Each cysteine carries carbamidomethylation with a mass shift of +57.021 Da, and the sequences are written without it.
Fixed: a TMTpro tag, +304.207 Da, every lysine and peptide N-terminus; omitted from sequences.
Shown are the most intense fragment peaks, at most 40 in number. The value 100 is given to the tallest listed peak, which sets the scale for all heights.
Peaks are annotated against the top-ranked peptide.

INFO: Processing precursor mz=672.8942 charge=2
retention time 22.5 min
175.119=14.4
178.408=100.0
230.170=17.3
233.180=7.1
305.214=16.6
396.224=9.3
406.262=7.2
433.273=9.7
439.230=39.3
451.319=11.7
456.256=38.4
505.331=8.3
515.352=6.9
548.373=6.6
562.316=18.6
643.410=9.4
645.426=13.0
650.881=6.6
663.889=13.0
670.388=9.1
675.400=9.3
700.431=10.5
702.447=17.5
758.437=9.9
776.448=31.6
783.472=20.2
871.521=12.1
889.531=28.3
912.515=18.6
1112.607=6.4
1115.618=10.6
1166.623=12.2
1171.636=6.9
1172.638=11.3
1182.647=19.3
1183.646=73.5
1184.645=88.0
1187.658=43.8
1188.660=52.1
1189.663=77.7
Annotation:
  175.119 y1
  305.214 intact tag
  433.273 b1
  439.230 y4-NH3
  456.256 y4
  562.316 b2
  663.889 parent-H2O²⁺
  670.388 y6
  675.400 b3
  758.437 b4-H2O
  776.448 b4
  783.472 y7
  871.521 b5-H2O
  889.531 b5
  912.515 y8
Candidate peptides:
1. QEITLPPSR 0.99
Modifications: only the fixed ones
Calculated mass: 1343.7734 Da
Precursor error: +0.4 ppm
Bonds covered: 6 of 8
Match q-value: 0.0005
Protein: Cell surface glycoprotein MUC18 (MCAM, P43121)
Location: 596-604
Organism: Homo sapiens

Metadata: Sample origin: Homo sapiens. Sample details: strain: HCT116; material: cell lysate; extract: soluble fraction after 48-58 °C heat gradient; multiplexed treatments: water control, O-acetyl-ADP-ribose, ADP-ribose, nicotinamide, NAD, AMP (1 mM each). The sample was digested using trypsin. The fragmentation method was HCD, and the measurements were made on Orbitrap Fusion Lumos.